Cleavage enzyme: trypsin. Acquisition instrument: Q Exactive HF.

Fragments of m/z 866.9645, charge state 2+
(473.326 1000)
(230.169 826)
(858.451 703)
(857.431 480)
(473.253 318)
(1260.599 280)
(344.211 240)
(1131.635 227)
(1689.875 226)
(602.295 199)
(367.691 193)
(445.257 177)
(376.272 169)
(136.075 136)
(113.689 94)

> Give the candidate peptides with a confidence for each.
[TMT6plex]-NEEPYGNLNPK[TMT6plex] 99%

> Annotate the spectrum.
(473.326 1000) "y2"
(230.169 826) "intact tag"
(858.451 703) "parent-NH3(2+)"
(857.431 480) "?"
(473.253 318) "b2"
(1260.599 280) "b9"
(344.211 240) "b1"
(1131.635 227) "y8"
(1689.875 226) "?"
(602.295 199) "b3"
(367.691 193) "?"
(445.257 177) "a2"
(376.272 169) "y1"
(136.075 136) "immonium Y"
(113.689 94) "?"

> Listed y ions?
y1, y2 and y8.